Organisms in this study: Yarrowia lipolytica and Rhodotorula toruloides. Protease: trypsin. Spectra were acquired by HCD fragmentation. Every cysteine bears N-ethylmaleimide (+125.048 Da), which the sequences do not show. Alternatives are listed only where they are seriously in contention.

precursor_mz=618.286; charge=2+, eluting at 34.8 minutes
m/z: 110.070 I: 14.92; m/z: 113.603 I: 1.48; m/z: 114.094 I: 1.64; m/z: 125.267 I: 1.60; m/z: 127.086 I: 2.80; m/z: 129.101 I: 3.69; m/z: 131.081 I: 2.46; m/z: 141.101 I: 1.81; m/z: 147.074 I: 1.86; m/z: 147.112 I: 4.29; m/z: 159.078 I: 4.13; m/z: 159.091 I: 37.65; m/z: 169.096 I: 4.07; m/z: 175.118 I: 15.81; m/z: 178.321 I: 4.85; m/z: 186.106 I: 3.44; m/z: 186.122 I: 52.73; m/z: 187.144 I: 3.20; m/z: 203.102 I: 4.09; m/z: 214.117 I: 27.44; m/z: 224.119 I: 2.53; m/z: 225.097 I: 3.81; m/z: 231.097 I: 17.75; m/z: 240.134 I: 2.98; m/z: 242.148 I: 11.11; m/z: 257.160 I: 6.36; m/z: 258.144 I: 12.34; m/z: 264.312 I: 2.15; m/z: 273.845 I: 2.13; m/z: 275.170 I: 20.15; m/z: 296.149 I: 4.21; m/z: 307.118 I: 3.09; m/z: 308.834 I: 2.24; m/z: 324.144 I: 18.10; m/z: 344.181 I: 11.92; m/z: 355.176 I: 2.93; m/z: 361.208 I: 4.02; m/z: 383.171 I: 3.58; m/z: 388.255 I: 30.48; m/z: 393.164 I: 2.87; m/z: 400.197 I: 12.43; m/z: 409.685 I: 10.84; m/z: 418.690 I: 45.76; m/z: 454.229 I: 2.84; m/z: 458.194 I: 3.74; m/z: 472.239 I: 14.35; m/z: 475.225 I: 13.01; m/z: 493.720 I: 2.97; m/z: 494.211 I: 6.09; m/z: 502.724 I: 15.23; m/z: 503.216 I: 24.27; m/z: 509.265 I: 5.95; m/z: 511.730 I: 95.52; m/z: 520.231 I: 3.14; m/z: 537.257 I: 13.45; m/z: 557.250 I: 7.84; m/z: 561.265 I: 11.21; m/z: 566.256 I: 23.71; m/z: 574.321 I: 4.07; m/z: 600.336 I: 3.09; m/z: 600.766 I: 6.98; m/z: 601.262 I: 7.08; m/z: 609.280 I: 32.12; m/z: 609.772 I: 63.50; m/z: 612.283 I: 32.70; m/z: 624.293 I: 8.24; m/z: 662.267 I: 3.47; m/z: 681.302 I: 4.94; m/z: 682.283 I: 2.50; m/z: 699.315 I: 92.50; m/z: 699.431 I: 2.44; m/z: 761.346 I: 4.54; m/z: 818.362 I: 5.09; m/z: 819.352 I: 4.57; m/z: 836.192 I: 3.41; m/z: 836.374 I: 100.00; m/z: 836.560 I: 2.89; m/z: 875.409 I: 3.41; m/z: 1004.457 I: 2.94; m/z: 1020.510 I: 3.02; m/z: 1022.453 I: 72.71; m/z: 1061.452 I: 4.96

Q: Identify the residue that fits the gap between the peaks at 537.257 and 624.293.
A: Subtraction gives 87.036, which matches the residue mass of serine (S) (87.032).

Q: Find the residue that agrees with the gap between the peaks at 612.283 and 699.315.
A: Taking the difference yields 87.032, in agreement with serine (S), residue mass 87.032.

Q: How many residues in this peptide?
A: 10 amino acid residues.

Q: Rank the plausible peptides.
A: NVWHSHNGER
Estimated confidence: 99%

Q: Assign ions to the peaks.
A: y1 +R 175.12 | y4 +NGE 475.23 | y5 +H 612.28 | y6 +S 699.32 | y7 +H 836.37 | y7++ 418.69 | y8 +W 1022.45 | y8++ 511.73 | y9++ +V 561.27 | b2 +NV 214.12 | b3 +W 400.20 | b4 +H 537.26 | b5 +S 624.29 | b6 +H 761.35 | b9 +NGE 1061.45 | y4-NH3 458.19 | y6-H2O 681.30 | y6-NH3 682.28 | y7-H2O 818.36 | y7-NH3 819.35 | y7-H2O++ 409.69 | y8-H2O++ 502.72 | y8-NH3++ 503.22 | b3-NH3 383.17 | b4-NH3 520.23 | a2 186.12 | a4 509.27 | prec-H2O++ 609.28 | prec-NH3++ 609.77 | int(HS) 225.10 | int(WH-CO) 296.15 | int(WH) 324.14 | immonium H 110.07 | immonium W 159.09